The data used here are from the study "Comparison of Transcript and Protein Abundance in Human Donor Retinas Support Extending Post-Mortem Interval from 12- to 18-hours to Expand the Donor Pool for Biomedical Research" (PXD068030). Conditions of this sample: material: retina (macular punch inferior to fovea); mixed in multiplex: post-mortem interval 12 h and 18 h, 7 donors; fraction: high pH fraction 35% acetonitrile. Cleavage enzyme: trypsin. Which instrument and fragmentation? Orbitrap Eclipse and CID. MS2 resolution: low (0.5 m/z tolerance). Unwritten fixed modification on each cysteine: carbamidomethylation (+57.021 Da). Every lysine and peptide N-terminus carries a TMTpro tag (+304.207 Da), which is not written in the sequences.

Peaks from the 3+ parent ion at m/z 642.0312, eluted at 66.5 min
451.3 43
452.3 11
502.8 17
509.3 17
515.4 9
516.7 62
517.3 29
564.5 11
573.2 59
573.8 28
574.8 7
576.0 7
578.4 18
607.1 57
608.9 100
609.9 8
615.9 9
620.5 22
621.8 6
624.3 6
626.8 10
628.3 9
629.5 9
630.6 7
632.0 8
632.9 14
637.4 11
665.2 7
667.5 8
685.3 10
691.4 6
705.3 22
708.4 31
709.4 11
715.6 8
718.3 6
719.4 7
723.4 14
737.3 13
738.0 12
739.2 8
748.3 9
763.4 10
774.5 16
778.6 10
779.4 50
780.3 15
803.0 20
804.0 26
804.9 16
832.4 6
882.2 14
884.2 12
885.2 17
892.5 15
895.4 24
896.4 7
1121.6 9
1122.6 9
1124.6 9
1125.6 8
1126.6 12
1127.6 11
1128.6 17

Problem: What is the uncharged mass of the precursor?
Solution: 1923.072 Da. Working: subtract the proton mass 1.00728 from the m/z, then multiply by 3.

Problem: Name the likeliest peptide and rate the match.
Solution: GCYPLHLAAWK - very high

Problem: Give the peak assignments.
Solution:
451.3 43 y1+
452.3 11 y1+ isotope
502.8 17 unassigned
509.3 17 unassigned
515.4 9 y6++
516.7 62 b6++
517.3 29 unassigned
564.5 11 unassigned
573.2 59 b7++
573.8 28 unassigned
574.8 7 unassigned
576.0 7 unassigned
578.4 18 unassigned
607.1 57 unassigned
608.9 100 b8++
609.9 8 unassigned
615.9 9 unassigned
620.5 22 y8++
621.8 6 unassigned
624.3 6 unassigned
626.8 10 unassigned
628.3 9 unassigned
629.5 9 unassigned
630.6 7 unassigned
632.0 8 unassigned
632.9 14 unassigned
637.4 11 y2+
665.2 7 unassigned
667.5 8 unassigned
685.3 10 b3+
691.4 6 y3-NH3+
705.3 22 unassigned
708.4 31 y3+
709.4 11 y3+ isotope
715.6 8 unassigned
718.3 6 unassigned
719.4 7 unassigned
723.4 14 unassigned
737.3 13 b10++
738.0 12 unassigned
739.2 8 unassigned
748.3 9 unassigned
763.4 10 unassigned
774.5 16 unassigned
778.6 10 unassigned
779.4 50 y4+
780.3 15 y4+ isotope
803.0 20 unassigned
804.0 26 unassigned
804.9 16 unassigned
832.4 6 unassigned
882.2 14 unassigned
884.2 12 unassigned
885.2 17 unassigned
892.5 15 y5+
895.4 24 b5+
896.4 7 b5+ isotope
1121.6 9 unassigned
1122.6 9 unassigned
1124.6 9 unassigned
1125.6 8 unassigned
1126.6 12 unassigned
1127.6 11 unassigned
1128.6 17 unassigned

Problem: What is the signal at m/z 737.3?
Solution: m/z 737.3, ion b10++, the first 10 residues (GCYPLHLAAW), charge 2+.

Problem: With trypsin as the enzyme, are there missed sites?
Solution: The peptide contains none.

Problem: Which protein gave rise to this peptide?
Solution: Ankyrin repeat and SAM domain-containing protein 1A (ANKS1A, Q92625), residues 113 to 123.

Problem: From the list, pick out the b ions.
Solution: b3, b5, b6, b7, b8 and b10.